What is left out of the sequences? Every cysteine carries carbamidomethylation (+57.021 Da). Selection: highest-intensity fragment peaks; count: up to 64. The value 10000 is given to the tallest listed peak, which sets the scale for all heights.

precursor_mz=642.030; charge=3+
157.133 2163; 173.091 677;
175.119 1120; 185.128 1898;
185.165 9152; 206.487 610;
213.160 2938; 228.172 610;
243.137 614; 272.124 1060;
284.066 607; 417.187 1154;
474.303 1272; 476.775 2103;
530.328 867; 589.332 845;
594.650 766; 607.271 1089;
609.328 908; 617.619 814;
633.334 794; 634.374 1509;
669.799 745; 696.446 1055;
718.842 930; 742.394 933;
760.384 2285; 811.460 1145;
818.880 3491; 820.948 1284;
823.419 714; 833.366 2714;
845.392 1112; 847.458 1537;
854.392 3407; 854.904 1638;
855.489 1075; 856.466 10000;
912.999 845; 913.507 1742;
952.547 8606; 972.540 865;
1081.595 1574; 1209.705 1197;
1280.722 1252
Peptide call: VIAGTTTAKEPPEVEIIR
Assignment confidence: confident
Next best: none close
PTMs: none; Elemental formula: C85H146N22O28; Calculated mass: 1923.0677 Da; Matched intensity: 61%; Bonds covered: 10 of 17; Taxon: Aquifex aeolicus; Measured neutral mass: 1923.068 Da; Order not shown by the fragments: G4-T7, P12-V14, E15-I17
Peak assignments: 157.13 internal IA-CO, 173.09 internal TA, 175.12 y1, 185.13 internal IA, 185.17 a2, 213.16 b2, 476.78 y8 2+, 530.33 y4, 820.95 y15 2+, 847.46 y16-H2O 2+, 855.49 y7, 856.47 y16 2+, 913.00 y17 2+, 913.51 y17 2+ M+1, 952.55 y8, 972.54 b10, 1081.60 y9, 1209.71 y10, 1280.72 y11

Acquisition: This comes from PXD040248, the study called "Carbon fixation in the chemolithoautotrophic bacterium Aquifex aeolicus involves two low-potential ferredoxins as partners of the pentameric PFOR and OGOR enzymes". Biological source: Aquifex aeolicus. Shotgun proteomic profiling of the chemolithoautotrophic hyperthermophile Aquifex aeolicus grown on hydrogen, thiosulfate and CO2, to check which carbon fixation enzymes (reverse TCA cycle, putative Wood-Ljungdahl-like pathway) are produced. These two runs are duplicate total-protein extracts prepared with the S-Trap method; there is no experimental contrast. Cells lysed, total soluble and membrane proteins solubilised in 5% SDS, trypsin digested on S-Trap micro columns; nano-LC C18 (EASY-spray) on Q Exactive Plus, top-10 data-dependent acquisition, Proteome Discoverer/Sequest search. Conditions of this sample: strain: VF5; material: cells; medium: SME mineral medium with H2/CO2 and thiosulfate; time: late exponential phase; extract: soluble fraction. The digest was prepared with trypsin. Peptides were fragmented with HCD.